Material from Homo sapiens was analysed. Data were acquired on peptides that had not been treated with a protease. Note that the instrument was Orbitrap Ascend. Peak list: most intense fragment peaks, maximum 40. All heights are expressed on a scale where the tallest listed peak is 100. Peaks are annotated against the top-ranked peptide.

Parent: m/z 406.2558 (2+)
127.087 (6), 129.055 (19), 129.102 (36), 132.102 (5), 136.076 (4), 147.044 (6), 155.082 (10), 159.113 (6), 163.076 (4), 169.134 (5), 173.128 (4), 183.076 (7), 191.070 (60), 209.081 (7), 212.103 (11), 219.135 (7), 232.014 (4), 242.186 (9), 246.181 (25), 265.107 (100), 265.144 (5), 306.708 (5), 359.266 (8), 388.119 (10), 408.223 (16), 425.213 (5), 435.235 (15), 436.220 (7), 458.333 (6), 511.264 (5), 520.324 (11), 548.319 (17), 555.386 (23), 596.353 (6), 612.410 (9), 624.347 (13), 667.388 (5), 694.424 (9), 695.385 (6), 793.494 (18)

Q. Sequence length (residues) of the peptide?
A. 8 residues.

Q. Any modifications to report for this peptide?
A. No, nothing to report.

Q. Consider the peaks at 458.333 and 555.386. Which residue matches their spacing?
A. The distance between the peaks is 97.053, which fits the residue mass of proline (P), 97.053.

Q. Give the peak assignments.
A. 246.181: y2 +KV, 359.266: y3 +I, 458.333: y4 +V, 555.386: y5 +P, 612.410: y6 +G, 306.708: y6 2+, 694.424: b7, 183.076: b2-NH3, 435.235: b5-H2O, 436.220: b5-NH3, 548.319: b6-H2O

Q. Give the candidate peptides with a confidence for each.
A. QAGPVIKV (99%)

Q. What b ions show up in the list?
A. b7.

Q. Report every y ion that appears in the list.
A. y2, y3, y4, y5 and y6.

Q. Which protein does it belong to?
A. RNA-binding protein 7 (RBM7, Q9Y580), residues 32 to 39.